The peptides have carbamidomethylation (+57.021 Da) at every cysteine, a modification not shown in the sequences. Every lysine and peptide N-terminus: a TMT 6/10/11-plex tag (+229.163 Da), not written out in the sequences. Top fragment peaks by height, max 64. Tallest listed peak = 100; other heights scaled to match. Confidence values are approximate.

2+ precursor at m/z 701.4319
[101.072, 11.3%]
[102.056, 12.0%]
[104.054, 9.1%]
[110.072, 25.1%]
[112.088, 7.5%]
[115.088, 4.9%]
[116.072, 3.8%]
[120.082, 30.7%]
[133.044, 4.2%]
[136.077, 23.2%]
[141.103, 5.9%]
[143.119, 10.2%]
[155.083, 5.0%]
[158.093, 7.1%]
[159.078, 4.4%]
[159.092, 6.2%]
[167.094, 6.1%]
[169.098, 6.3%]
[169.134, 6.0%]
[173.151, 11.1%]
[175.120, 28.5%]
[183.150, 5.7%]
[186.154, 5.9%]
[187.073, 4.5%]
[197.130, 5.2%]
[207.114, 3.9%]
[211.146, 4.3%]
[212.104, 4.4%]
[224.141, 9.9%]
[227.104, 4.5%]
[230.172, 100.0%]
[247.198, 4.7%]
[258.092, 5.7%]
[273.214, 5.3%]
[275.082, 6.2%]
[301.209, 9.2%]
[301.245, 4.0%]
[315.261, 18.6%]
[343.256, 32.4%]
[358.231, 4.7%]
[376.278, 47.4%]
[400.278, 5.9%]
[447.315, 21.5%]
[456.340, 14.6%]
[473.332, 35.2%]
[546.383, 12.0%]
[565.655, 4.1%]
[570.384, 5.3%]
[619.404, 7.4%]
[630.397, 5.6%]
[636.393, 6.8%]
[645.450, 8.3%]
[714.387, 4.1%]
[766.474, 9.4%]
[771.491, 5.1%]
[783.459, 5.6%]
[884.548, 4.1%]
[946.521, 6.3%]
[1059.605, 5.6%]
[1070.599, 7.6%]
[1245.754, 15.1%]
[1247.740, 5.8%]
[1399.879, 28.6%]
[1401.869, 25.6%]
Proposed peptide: IIYFYPK [99%]
Modifications: only the fixed ones
Formula: C66[13C]8H110N10[15N]2O14
Monoisotopic mass: 1400.8474 Da
Precursor mass error: +1.3 ppm
Matched intensity: 48%
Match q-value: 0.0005
Protein: Alkyl hydroperoxide reductase C (H16_A1460, Q0KBM6)
Location: 45-51
Taxon: Cupriavidus necator
Residues whose order the peaks leave open: none
Matched peaks:
- whole tag, 230.17
- y1, 376.28
- y2, 473.33
- b1, 343.26
- F immonium, 120.08
- p, 1401.87
- Y immonium, 136.08
- a1, 315.26
- b2, 456.34
- b4, 766.47
- b3, 619.40
- y3, 636.39
- y5, 946.52
- y6, 1059.61
- y4, 783.46

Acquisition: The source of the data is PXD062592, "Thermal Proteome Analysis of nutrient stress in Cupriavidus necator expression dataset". The analysed material came from Cupriavidus necator H16. The sample: strain: H16; material: cells. Peptides were generated by digestion with trypsin. The measurements were made on Q Exactive. The software merged each recognised isotope cluster into one peak at charge 1.